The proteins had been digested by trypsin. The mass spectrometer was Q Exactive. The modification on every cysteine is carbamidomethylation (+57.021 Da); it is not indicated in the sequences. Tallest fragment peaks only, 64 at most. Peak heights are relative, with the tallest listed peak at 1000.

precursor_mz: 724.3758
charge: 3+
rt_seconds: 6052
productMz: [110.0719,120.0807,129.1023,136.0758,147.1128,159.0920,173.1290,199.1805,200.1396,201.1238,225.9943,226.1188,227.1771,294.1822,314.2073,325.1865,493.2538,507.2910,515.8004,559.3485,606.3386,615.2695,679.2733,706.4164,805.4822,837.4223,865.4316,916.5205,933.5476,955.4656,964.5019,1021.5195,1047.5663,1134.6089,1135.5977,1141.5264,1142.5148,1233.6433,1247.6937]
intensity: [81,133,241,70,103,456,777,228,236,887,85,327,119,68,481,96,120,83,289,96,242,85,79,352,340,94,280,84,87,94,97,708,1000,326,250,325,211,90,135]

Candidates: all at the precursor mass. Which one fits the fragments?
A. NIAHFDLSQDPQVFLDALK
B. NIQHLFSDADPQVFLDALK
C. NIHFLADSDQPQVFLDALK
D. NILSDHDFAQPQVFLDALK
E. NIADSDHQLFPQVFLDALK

Best fit: B
Matched b and y ion counts: 7 for A, 10 for B, 7 for C, 7 for D and 7 for E.

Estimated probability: 99%
Annotation:
  147.1128 y1
  559.3485 y5
  706.4164 y6
  805.4822 y7
  933.5476 y8
  515.8004 y9(2+)
  493.2538 b4
  606.3386 b5
  955.4656 b8
  1141.5264 b10
  129.1023 y1-18
  314.2073 y3-17
  916.5205 y8-17
  507.2910 y9-17(2+)
  200.1396 a2
  325.1865 int PQV
  110.0719 imm(H)
  120.0807 imm(F)